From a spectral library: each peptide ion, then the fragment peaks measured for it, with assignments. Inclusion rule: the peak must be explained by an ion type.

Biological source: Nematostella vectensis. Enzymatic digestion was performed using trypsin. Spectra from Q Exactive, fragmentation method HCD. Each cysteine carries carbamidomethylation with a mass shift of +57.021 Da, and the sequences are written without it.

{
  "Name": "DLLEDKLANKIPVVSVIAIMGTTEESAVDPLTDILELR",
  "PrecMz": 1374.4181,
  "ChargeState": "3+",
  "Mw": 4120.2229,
  "peakList": [[288.203, 14, "y2"], [296.198, 16, "internal-PVV"], [417.245, 11, "y3"], [482.298, 5, "internal-PVVSV"], [530.330, 8, "y4"], [595.384, 11, "internal-PVVSVI"], [643.411, 10, "y5"], [758.440, 10, "y6"], [827.450, 5, "b7"], [859.487, 4, "y7"], [867.994, 4, "b16 2+"], [898.486, 9, "b8"], [960.063, 11, "b18 2+"], [1012.524, 3, "b9"], [1016.599, 4, "b19 2+"], [1069.624, 100, "y9"], [1082.130, 3, "b20 2+"], [1140.627, 12, "b10"], [1184.651, 62, "y10"], [1235.692, 11, "b11-H2O"], [1253.709, 26, "b11"], [1283.717, 30, "y11"], [1340.722, 9, "b25 2+"], [1354.753, 20, "y12"], [1441.799, 22, "y13"], [1526.811, 4, "b29 2+"], [1527.301, 11, "b29 2+ isotope"], [1548.887, 5, "b14"], [1570.840, 20, "y14"], [1699.885, 13, "y15"], [1800.919, 12, "y16"], [1901.967, 4, "y17"], [1941.986, 5, "y18-NH3"], [1959.013, 25, "y18"], [2090.049, 15, "y19"]]
}
Est. probability: 0.99

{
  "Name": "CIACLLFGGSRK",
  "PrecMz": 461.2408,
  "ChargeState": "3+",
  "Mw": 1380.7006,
  "peakList": [[120.081, 100, "imm. F"], [129.102, 20, "y1-H2O"], [133.043, 19, "a1"], [157.134, 41, "internal-IA-CO"], [185.129, 27, "internal-IA"], [199.180, 44, "internal-LL-CO"], [227.175, 6, "internal-LL"], [232.075, 24, "internal-AC"], [246.127, 74, "a2"], [252.648, 8, "y5 2+"], [274.122, 23, "b2"], [326.182, 22, "y6 2+"], [345.158, 37, "b3"], [387.206, 8, "internal-CLL"], [447.266, 7, "y4"], [458.241, 6, "internal-IACL"], [504.289, 82, "y5"], [505.190, 27, "b4"], [519.283, 9, "y9 2+"], [554.800, 22, "y10 2+"], [590.281, 6, "a5"], [618.273, 16, "b5"], [651.357, 93, "y6"], [764.437, 19, "y7"], [877.517, 9, "y8"]]
}
Est. probability: 0.99